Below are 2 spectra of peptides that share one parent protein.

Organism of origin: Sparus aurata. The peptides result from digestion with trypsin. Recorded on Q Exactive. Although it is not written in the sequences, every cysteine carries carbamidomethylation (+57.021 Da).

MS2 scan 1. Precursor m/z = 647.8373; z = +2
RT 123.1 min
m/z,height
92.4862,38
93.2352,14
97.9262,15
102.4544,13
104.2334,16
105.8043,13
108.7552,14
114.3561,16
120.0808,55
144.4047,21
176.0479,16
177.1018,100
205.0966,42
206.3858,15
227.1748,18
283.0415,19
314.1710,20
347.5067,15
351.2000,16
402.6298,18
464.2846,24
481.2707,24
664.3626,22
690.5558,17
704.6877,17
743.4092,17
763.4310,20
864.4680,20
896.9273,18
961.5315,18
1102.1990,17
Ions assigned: 120.0808 imm. F; 177.1018 a2+; 205.0966 b2+; 314.1710 internal EAL; 351.2000 y3+; 464.2846 y4+; 481.2707 y9++; 664.3626 y6+; 763.4310 y7+; 961.5315 y9+
Possible sequences: {"GFEPTVEALFGK": "98%"}

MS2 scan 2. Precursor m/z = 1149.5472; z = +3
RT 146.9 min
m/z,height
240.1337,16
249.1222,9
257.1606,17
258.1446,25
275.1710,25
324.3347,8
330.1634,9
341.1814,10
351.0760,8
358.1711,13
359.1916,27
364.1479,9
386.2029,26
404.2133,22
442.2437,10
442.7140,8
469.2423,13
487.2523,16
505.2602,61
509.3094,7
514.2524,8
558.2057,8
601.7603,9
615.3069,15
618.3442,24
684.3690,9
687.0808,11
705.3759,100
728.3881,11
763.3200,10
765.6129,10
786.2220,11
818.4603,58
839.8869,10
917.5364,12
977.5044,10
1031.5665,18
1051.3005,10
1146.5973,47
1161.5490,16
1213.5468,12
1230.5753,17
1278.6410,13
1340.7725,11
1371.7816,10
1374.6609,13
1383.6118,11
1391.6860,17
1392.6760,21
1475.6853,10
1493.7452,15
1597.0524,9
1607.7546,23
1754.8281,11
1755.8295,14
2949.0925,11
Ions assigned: 240.1337 b3-H2O+; 249.1222 internal TF; 257.1606 y2-H2O+; 258.1446 b3+; 275.1710 y2+; 330.1634 internal SLE; 341.1814 b4-H2O+; 358.1711 internal TQQ; 359.1916 b4+; 364.1479 internal TFD; 386.2029 y3-H2O+; 404.2133 y3+; 469.2423 b5-H2O+; 487.2523 b5+; 505.2602 y4+; 615.3069 b6+; 618.3442 y5+; 705.3759 y6+; 728.3881 b7+; 818.4603 y7+; 917.5364 y8+; 1031.5665 y9+; 1146.5973 y10+; 1161.5490 b11+; 1230.5753 b12-H2O+; 1374.6609 y12-NH3+; 1391.6860 y12+; 1607.7546 y14+; 1754.8281 y15+; 1755.8295 y15+ M+1
Possible sequences: {"ASVTQQLDNGFSLETTFDTNMDNVLSLTEQK": "99%"}

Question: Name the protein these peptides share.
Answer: Vitellogenin domain-containing protein (apobb.1, A0A671W882).